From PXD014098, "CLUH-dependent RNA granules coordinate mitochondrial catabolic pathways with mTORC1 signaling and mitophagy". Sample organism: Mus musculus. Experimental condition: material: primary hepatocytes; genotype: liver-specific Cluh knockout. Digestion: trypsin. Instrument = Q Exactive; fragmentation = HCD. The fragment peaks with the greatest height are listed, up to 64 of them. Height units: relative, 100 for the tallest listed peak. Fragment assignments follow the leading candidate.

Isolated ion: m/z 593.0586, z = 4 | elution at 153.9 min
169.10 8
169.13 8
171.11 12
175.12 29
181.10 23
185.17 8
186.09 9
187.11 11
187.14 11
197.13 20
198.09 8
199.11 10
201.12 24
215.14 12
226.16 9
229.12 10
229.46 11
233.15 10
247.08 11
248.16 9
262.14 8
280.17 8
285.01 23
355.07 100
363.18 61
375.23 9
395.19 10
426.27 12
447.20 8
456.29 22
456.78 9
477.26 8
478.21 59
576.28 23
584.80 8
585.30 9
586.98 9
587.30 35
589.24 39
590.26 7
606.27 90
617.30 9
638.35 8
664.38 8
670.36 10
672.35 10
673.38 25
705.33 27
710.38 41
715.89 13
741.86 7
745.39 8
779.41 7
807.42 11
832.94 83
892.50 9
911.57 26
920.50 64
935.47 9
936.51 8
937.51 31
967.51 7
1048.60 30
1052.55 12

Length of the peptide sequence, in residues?
The peptide is 21 residues long.

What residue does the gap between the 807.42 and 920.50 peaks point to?
Observed 113.08, residue mass 113.08, matched to leucine or isoleucine (L/I).

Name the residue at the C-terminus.
Arginine, R.

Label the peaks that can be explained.
175.12 -> y1 +R, 363.18 -> y3 +GM, 478.21 -> y4 +D, 606.27 -> y5 +Q, 705.33 -> y6 +V, 171.11 -> b2 +LG, 807.42 -> b7, 920.50 -> b8 +I, 1048.60 -> b9 +K, 673.38 -> b12^2 +PTV, 832.94 -> b15^2 +FGD, 589.24 -> y5-17, 664.38 -> b12-18^2, 937.51 -> b17-18^2, 892.50 -> a8, 181.10 -> internal-PT-18, 199.11 -> internal-PT, 201.12 -> internal-TV, 226.16 -> internal-KP, 426.27 -> internal-KPTV, 617.30 -> internal-PTVFGD

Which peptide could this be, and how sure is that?
1. LGERGFFIKPTVFGDVQDGMR (confidence 99%)

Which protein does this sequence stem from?
Aldehyde dehydrogenase X, mitochondrial (Aldh1b1, Q9CZS1), residues 393 to 413.

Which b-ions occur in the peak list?
b2, b7, b8, b9, b12 and b15.